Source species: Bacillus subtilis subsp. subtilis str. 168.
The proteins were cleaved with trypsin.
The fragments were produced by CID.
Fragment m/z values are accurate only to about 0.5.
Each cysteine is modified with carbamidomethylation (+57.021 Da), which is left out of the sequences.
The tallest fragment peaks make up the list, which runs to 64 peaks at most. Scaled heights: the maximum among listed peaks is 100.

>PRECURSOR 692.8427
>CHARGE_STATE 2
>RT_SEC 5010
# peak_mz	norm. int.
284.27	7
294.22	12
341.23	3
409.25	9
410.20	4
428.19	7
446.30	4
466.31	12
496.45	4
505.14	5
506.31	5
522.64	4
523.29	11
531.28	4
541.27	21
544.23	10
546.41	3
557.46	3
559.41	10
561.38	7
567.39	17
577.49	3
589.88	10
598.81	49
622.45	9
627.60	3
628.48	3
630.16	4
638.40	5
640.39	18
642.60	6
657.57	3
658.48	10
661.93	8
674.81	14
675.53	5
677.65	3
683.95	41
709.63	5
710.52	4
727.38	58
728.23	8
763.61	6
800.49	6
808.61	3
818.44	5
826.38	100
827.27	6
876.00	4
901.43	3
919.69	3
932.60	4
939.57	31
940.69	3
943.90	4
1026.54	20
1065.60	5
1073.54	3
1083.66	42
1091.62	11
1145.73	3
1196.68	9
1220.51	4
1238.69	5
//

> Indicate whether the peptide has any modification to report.
The answer is no.

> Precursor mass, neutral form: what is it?
Result 1383.671 Da; calc: (m/z − 1.00728) × 2.

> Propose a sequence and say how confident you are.
TSLGSIVCTGDFK
Conf.: very high

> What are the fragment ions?
294.22 y2, 409.25 y3, 466.31 y4, 567.39 y5, 727.38 y6, 826.38 y7, 939.57 y8, 1026.54 y9, 1083.66 y10, 1196.68 y11, 598.81 y11^2+, 446.30 b5, 559.41 b6, 658.48 b7, 818.44 b8, 1091.62 b11, 1238.69 b12, 1065.60 y10-H2O, 589.88 y11-H2O^2+, 284.27 b3-H2O, 341.23 b4-H2O, 428.19 b5-H2O, 541.27 b6-H2O, 640.39 b7-H2O, 800.49 b8-H2O, 901.43 b9-H2O, 1073.54 b11-H2O, 683.95 precursor-H2O^2+, 728.23 y6 iso1, 827.27 y7 iso1, 940.69 y8 iso1

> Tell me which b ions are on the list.
b5, b6, b7, b8, b11 and b12.

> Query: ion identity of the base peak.
m/z 826.38 is labelled y7, which refers to the last 7 residues (VCTGDFK), charge 1+.

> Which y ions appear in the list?
y2, y3, y4, y5, y6, y7, y8, y9, y10 and y11.